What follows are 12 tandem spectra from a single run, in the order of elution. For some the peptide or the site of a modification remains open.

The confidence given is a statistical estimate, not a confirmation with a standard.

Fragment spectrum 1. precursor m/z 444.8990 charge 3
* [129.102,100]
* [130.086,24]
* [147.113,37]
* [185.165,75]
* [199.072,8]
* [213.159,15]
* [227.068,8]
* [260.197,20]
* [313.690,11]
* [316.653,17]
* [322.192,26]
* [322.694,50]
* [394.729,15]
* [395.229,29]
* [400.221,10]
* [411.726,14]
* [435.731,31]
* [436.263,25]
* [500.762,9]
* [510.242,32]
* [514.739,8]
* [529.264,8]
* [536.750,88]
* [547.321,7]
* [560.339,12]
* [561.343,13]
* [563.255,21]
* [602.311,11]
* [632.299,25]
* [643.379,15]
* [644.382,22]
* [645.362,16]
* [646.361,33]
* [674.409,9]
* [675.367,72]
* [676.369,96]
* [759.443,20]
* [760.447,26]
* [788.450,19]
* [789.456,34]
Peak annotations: 147.113 -> y1+, 260.197 -> y2+, 411.726 -> y6++, 510.242 -> b4+, 536.750 -> b8++, 129.102 -> y1-H2O+, 130.086 -> y1-NH3+, 563.255 -> internal DQRY
Candidates, best first:
1) THRDQRYDLK via the M+1 peak [0.60]
2) something else [0.40]

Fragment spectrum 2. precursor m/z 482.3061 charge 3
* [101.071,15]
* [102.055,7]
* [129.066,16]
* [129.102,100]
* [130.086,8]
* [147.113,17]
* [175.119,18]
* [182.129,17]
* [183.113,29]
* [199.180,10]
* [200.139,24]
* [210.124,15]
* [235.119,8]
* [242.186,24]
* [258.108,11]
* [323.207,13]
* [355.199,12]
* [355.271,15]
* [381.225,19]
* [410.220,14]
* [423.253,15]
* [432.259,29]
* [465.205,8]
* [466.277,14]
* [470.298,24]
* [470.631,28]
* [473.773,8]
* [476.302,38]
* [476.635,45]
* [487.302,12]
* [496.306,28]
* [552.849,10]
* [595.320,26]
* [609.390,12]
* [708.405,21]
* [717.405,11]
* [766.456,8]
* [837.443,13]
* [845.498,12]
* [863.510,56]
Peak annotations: 147.113 -> y1+, 381.225 -> y3+, 766.456 -> y7+, 863.510 -> y8+, 432.259 -> y8++, 496.306 -> y9++, 552.849 -> y10++, 609.390 -> y11++, 129.102 -> y1-H2O+, 130.086 -> y1-NH3+, 845.498 -> y8-H2O+, 423.253 -> y8-H2O++, 487.302 -> y9-H2O++, 210.124 -> b2-H2O+, 323.207 -> b3-H2O+, 101.071 -> a1+, 200.139 -> a2+, 476.302 -> precursor-H2O+++, 235.119 -> internal PH, 242.186 -> internal IK, 355.199 -> internal PGTV, 355.271 -> internal IIK, 476.635 -> precursor-H2O+++ M+1
Candidates, best first:
1) QVIIKPGTVKPHK [0.99]
Share of listed intensity explained: 66% | Protein match: Elongation factor Tu (tuf, B2UQY9) | Position in protein: 291-303 | Specificity: one end was not made by the enzyme

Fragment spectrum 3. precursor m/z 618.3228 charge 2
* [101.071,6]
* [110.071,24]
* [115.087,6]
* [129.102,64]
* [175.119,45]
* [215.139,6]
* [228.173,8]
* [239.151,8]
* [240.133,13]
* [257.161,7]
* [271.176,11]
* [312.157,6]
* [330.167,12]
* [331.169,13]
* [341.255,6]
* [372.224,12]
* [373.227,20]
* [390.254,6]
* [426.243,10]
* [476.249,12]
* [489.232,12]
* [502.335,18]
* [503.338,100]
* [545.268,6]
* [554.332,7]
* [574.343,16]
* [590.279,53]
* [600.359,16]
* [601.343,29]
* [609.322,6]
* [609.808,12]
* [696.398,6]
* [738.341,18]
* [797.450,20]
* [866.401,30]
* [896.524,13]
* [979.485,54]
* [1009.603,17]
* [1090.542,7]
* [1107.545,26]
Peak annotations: 175.119 -> y1+, 476.249 -> y4+, 738.341 -> y6+, 866.401 -> y7+, 979.485 -> y8+, 1107.545 -> y9+, 257.161 -> b2+, 545.268 -> y9-H2O++, 239.151 -> b2-H2O+, 240.133 -> b2-NH3+, 609.322 -> precursor-H2O++, 609.808 -> precursor-NH3++, 101.071 -> Q immonium
Candidates, best first:
1) KQIQFDETAR [0.99]
Share of listed intensity explained: 32% | Protein match: Chaperonin GroEL (groEL, B2UKV8) | Position in protein: 3-12 | Specificity: one end was not made by the enzyme

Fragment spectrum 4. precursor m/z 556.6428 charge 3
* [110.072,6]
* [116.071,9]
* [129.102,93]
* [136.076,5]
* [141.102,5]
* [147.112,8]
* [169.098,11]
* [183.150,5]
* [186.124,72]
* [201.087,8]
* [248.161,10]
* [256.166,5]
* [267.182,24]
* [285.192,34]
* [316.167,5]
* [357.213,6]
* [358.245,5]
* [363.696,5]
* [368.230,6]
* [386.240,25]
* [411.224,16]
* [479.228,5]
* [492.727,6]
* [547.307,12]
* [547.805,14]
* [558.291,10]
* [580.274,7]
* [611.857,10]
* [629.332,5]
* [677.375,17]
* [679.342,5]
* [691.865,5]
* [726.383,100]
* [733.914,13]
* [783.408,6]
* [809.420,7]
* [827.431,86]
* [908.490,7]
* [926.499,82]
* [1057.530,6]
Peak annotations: 547.805 -> y10++, 611.857 -> y11++, 677.375 -> y12++, 733.914 -> y13++, 201.087 -> b2+
Candidates, best first:
1) AELMKNRPDAVPVAR via the M+1 peak [0.85]
2) something else [0.15]
Share of listed intensity explained: 8% | Protein match: Thioredoxin domain-containing protein (Amuc_1635, B2UM11) | Position in protein: 53-67

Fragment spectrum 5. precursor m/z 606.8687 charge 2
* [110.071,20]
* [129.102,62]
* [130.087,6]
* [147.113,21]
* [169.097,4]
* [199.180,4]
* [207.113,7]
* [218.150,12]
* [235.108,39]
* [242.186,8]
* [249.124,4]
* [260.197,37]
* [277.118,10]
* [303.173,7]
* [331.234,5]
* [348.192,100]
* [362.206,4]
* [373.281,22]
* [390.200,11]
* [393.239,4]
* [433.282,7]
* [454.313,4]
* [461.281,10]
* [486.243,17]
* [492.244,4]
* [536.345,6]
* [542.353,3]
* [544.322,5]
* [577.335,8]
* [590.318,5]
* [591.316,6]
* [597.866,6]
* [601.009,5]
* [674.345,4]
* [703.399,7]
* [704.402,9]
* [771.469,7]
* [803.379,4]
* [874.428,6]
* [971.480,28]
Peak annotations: 147.113 -> y1+, 218.150 -> y2+, 771.469 -> y8+, 542.353 -> y11++, 129.102 -> y1-H2O+, 130.087 -> y1-NH3+, 597.866 -> precursor-H2O++
Candidates, best first:
1) EALKNAGIVVAK [0.60]
2) something else [0.40]

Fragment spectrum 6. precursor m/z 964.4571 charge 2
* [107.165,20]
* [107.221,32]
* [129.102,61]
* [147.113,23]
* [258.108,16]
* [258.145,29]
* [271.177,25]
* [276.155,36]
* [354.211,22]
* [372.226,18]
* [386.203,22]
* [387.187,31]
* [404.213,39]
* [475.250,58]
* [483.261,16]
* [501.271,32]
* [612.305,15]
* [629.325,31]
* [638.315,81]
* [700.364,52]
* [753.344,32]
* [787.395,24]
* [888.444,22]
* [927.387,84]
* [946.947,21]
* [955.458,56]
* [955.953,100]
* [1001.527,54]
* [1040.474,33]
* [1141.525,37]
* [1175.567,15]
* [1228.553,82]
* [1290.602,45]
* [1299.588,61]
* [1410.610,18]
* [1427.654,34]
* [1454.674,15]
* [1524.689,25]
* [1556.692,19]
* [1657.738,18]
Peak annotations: 147.113 -> y1+, 276.155 -> y2+, 404.213 -> y3+, 475.250 -> y4+, 638.315 -> y5+, 753.344 -> y6+, 927.387 -> y7+, 1040.474 -> y8+, 1141.525 -> y9+, 1228.553 -> y10+, 1299.588 -> y11+, 1427.654 -> y12+, 1556.692 -> y13+, 1657.738 -> y14+, 271.177 -> b3+, 372.226 -> b4+, 501.271 -> b5+, 629.325 -> b6+, 700.364 -> b7+, 787.395 -> b8+, 888.444 -> b9+, 1001.527 -> b10+, 1175.567 -> b11+, 1290.602 -> b12+, 1524.689 -> b14+, 129.102 -> y1-H2O+, 258.145 -> y2-H2O+, 386.203 -> y3-H2O+, 387.187 -> y3-NH3+, 1410.610 -> y12-NH3+, 354.211 -> b4-H2O+, 483.261 -> b5-H2O+, 612.305 -> b6-NH3+, 955.458 -> precursor-H2O++, 955.953 -> precursor-NH3++, 258.108 -> internal EQ
Candidates, best first:
1) KAATEQASTIC(+71.04)DYAQEK [0.90]
Share of listed intensity explained: 94% | Protein match: DUF883 domain-containing protein (Amuc_0162, B2ULW2) | Position in protein: 48-64

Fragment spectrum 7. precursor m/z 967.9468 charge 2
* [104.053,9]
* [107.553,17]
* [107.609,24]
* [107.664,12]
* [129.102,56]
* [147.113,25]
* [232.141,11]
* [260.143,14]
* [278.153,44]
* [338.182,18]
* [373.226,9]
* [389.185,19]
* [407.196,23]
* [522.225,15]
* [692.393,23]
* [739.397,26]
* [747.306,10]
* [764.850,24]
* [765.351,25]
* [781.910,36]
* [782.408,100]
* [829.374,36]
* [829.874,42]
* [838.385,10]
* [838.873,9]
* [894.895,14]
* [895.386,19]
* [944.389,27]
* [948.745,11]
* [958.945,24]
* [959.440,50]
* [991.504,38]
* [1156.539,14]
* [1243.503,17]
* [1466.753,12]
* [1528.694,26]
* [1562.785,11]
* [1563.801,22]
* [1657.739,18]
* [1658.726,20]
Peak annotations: 147.113 -> y1+, 278.153 -> y2+, 407.196 -> y3+, 522.225 -> y4+, 944.389 -> y7+, 1243.503 -> y10+, 838.385 -> y13++, 260.143 -> b2+, 373.226 -> b3+, 692.393 -> b5+, 991.504 -> b8+, 1528.694 -> b12+, 764.850 -> b12++, 1657.739 -> b13+, 829.374 -> b13++, 894.895 -> b14++, 129.102 -> y1-H2O+, 389.185 -> y3-H2O+, 1658.726 -> y13-NH3+, 829.874 -> y13-NH3++, 958.945 -> precursor-H2O++, 959.440 -> precursor-NH3++, 104.053 -> M immonium, 765.351 -> b12++ M+1
Candidates, best first:
1) MKIYRPSDTC(+71.04)FDEMK [0.70]
2) something else [0.30]

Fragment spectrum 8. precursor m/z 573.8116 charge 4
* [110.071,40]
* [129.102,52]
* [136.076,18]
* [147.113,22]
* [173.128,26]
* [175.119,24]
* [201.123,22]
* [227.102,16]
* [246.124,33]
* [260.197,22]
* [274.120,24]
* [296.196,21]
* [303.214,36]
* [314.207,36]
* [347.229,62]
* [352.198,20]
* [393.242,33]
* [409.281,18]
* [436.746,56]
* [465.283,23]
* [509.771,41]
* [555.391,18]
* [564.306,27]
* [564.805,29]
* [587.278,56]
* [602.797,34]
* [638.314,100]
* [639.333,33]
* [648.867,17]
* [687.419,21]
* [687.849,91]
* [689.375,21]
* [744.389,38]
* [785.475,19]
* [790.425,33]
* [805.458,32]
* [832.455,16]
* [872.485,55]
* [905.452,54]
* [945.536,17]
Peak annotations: 175.119 -> y1+, 602.797 -> y9++, 638.314 -> y10++, 687.849 -> y11++, 744.389 -> y12++, 352.198 -> b3+, 465.283 -> b4+, 805.458 -> b8+, 110.071 -> H immonium
Candidates, best first:
1) ITHIPSGVIVAC(+71.04)QNERSQLR [0.35]
2) something else [0.65]

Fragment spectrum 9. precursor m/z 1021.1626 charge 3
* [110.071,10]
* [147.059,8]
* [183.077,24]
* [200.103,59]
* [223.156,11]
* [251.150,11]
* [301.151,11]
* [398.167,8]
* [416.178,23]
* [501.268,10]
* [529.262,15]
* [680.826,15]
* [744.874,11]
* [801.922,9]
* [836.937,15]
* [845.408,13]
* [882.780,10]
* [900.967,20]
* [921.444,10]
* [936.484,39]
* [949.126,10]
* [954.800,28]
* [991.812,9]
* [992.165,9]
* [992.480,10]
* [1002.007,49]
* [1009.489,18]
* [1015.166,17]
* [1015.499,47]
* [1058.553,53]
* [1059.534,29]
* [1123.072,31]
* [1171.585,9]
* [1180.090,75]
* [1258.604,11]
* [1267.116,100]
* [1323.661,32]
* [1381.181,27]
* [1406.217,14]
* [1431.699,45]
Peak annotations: 680.826 -> y12++, 744.874 -> y13++, 836.937 -> y15++, 900.967 -> y16++, 936.484 -> y17++, 1002.007 -> y18++, 1058.553 -> y19++, 1123.072 -> y20++, 1180.090 -> y21++, 1267.116 -> y22++, 1323.661 -> y23++, 1381.181 -> y24++, 1431.699 -> y25++, 954.800 -> y25+++, 200.103 -> b2+, 301.151 -> b3+, 416.178 -> b4+, 529.262 -> b5+, 1015.499 -> b18++, 1171.585 -> y21-NH3++, 1258.604 -> y22-NH3++, 183.077 -> b2-NH3+, 398.167 -> b4-H2O+, 501.268 -> a5+, 1015.166 -> precursor-H2O+++
Candidates, best first:
1) AQTDLC(+71.04)NELMAQALKAQEEGRTEEVGR [0.90]
Share of listed intensity explained: 81% | Protein match: Protein translocase subunit SecA (secA, B2UPV6) | Position in protein: 333-359

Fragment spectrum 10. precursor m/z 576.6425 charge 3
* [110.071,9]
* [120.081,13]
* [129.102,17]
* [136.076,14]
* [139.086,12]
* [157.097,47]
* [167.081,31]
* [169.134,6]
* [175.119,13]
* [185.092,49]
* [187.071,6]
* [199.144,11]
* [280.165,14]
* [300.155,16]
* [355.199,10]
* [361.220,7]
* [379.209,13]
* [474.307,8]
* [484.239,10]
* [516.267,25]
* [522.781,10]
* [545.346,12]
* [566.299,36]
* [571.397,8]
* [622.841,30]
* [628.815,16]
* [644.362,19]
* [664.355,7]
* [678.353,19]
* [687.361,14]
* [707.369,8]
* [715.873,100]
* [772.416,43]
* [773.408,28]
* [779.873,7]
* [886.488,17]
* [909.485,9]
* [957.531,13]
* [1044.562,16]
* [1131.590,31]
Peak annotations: 175.119 -> y1+, 379.209 -> y3+, 516.267 -> y4+, 644.362 -> y5+, 773.408 -> y6+, 886.488 -> y7+, 957.531 -> y8+, 1044.562 -> y9+, 522.781 -> y9++, 1131.590 -> y10+, 566.299 -> y10++, 622.841 -> y11++, 687.361 -> y12++, 715.873 -> y13++, 772.416 -> y14++, 185.092 -> b2+, 355.199 -> b4+, 484.239 -> b5+, 678.353 -> y12-H2O++, 167.081 -> b2-H2O+, 280.165 -> b3-H2O+, 157.097 -> a2+, 187.071 -> internal GE, 300.155 -> internal LGE, 110.071 -> H immonium, 120.081 -> F immonium
Candidates, best first:
1) (+26.02)-ASLGEISSALEKHFGR [0.85]
2) something else [0.15]
Share of listed intensity explained: 82% | Protein match: methylmalonyl-CoA mutase (Amuc_1983, B2UNS8) | Position in protein: 529-544

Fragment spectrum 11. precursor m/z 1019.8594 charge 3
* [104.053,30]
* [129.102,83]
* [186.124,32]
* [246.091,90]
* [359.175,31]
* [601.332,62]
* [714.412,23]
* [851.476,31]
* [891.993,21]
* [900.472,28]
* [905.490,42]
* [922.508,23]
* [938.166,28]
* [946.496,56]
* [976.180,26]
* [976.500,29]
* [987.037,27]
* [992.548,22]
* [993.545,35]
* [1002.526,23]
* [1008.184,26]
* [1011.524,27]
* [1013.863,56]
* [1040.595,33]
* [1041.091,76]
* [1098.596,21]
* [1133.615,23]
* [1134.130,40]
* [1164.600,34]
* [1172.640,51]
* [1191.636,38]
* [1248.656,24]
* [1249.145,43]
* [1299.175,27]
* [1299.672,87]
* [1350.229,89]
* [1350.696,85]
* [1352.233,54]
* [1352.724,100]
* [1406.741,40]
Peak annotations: 601.332 -> y5+, 714.412 -> y6+, 851.476 -> y7+, 922.508 -> y8+, 993.545 -> y9+, 1040.595 -> y18++, 1133.615 -> y20++, 1248.656 -> y22++, 1299.175 -> y23++, 246.091 -> b2+, 359.175 -> b3+, 905.490 -> y8-NH3+, 1013.863 -> precursor-NH3+++, 104.053 -> M immonium, 1041.091 -> y18++ M+1, 1299.672 -> y23++ M+1
Candidates, best first:
1) MNLTTDDADGKIRLDQYLAAHLPELSR via the M+1 peak [0.65]
2) MNLTTDDADGKIRLDQ(+0.98)YLAAHLPELSR [0.25]
Deamidation and a 13C precursor both add about 1 Da.
Protein match: Pseudouridine synthase (Amuc_0008, B2UL66) | Position in protein: 1-27

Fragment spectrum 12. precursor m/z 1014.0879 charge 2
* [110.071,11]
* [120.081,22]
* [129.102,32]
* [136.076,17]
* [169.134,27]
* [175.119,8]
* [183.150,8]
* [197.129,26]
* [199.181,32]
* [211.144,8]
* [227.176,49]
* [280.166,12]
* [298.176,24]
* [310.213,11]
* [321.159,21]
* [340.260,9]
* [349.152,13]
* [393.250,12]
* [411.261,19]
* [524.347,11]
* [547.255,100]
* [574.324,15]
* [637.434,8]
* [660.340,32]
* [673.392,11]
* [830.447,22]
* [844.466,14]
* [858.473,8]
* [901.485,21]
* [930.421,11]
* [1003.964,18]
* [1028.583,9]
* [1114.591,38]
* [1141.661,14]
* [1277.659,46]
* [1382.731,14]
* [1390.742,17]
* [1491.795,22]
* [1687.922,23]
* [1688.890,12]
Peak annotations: 321.159 -> y2+, 547.255 -> y4+, 660.340 -> y5+, 830.447 -> y7+, 901.485 -> y8+, 1114.591 -> y10+, 1277.659 -> y11+, 1390.742 -> y12+, 1491.795 -> y13+, 1687.922 -> y15+, 844.466 -> y15++, 227.176 -> b2+, 340.260 -> b3+, 637.434 -> b6+, 129.102 -> y1-H2O+, 199.181 -> a2+, 169.134 -> internal PV-CO, 183.150 -> internal LP-CO, 197.129 -> internal PV, 211.144 -> internal LP, 280.166 -> internal PVT-H2O, 298.176 -> internal PVT, 310.213 -> internal LPV, 411.261 -> internal LPVT, 574.324 -> internal PVTLY, 673.392 -> internal PVTLYV, 136.076 -> Y immonium
Candidates, best first:
1) LILPVTLYVNAGILPEC(+71.04)K [0.75]
2) something else [0.25]

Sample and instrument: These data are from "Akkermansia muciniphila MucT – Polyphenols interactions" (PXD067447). Species of origin: Akkermansia muciniphila ATCC BAA-835. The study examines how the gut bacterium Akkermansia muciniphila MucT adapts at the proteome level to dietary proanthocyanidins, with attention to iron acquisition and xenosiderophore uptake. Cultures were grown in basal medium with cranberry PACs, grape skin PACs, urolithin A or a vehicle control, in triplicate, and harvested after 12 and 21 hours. The sample: strain: MucT (ATCC BAA-835); material: cells; medium: basal medium; treatment: vehicle control; time: 12 h. The peptides result from digestion with trypsin. Tandem mass spectra were obtained on Orbitrap Exploris 480 by means of HCD fragmentation.